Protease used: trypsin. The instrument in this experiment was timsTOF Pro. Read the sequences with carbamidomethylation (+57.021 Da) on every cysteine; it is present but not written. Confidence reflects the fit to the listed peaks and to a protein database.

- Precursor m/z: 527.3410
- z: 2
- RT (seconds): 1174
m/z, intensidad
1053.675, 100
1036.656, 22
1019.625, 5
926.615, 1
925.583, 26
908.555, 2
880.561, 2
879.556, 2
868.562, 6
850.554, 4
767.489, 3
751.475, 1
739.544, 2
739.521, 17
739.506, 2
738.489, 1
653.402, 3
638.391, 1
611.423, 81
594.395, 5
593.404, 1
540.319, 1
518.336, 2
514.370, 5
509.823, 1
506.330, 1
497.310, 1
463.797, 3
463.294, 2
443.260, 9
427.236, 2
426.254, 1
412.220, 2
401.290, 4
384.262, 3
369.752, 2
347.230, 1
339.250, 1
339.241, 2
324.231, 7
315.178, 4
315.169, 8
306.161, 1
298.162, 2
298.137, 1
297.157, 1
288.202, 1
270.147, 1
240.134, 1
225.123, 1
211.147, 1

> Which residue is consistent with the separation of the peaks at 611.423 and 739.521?
The spacing comes out at 128.098. That corresponds to lysine (K), residue mass 128.095.

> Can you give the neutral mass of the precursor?
1052.667 Da, from (m/z − 1.00728) × 2.

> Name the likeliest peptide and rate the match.
NSLKPIILR
Match probability: 99%

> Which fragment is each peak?
288.202	y2
401.290	y3
514.370	y4
611.423	y5
739.521	y6
315.169	b3
443.260	b4
540.319	b5
653.402	b6
879.556	b8
384.262	y3-17
594.395	y5-17
297.157	b3-18
298.137	b3-17
518.336	prec-18(2+)
1053.675	prec
324.231	internal-PII
339.241	internal-LKP

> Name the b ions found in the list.
b3, b4, b5, b6 and b8.

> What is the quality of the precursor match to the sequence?
m/z (calc) = 527.3426; error = -3.0 ppm.

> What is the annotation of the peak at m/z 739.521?
The peak at m/z 739.521 comes from y6, that is, the last 6 residues (KPIILR), charge 1+.

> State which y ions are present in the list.
y2, y3, y4, y5 and y6.